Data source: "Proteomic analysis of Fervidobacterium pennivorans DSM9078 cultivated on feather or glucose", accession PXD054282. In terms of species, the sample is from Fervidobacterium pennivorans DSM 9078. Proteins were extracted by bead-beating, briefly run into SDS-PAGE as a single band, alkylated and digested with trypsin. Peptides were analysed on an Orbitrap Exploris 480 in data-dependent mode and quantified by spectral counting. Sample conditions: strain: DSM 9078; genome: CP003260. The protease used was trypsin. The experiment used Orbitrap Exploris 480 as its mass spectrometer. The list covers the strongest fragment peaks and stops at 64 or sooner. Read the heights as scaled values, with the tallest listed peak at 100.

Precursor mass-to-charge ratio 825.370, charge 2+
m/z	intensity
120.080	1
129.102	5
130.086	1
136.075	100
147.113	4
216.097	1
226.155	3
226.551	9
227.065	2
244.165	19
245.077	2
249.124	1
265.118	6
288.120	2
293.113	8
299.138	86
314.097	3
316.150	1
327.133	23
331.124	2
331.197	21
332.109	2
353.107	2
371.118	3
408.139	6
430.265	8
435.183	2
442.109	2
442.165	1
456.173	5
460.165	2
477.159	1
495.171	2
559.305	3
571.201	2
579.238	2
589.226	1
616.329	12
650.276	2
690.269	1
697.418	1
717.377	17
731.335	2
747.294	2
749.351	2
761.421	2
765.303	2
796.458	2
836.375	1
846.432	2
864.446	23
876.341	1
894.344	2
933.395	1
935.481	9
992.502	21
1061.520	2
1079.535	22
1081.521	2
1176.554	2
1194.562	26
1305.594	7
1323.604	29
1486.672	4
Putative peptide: YYEDSGAFTGEVSPK - 99%
Mods: none; Explained intensity: 91%; Bonds covered: 14 of 14; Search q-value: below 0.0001; Protein match: Triosephosphate isomerase (tpiA, H9UA75); Residues: 56-70; Measured neutral mass: 1648.725 Da; Order taken from the database: none
Assigned peaks: imm F = 120.080, y(1)-H2O = 129.102, y(1)-NH3 = 130.086, imm Y = 136.075, y(1) = 147.113, SGA internal = 216.097, y(2)-H2O = 226.155, ED-H2O internal = 227.065, y(2) = 244.165, ED internal = 245.077, FT internal = 249.124, YE-CO internal = 265.118, TGE internal = 288.120, YE internal = 293.113, a(2) = 299.138, EDS-H2O internal = 314.097, EVS internal = 316.150, b(2) = 327.133, DSGA internal = 331.124, y(3) = 331.197, EDS internal = 332.109, YED internal = 408.139, y(4) = 430.265, FTGE internal = 435.183, b(3) = 456.173, YEDS internal = 495.171, y(5) = 559.305, b(4) = 571.201, y(6) = 616.329, y(7) = 717.377, y(8)-H2O = 846.432, y(8) = 864.446, y(9) = 935.481, y(10) = 992.502, y(11)-H2O = 1061.520, y(11) = 1079.535, y(12)-H2O = 1176.554, y(12) = 1194.562, y(13)-H2O = 1305.594, y(13) = 1323.604, y(14) = 1486.672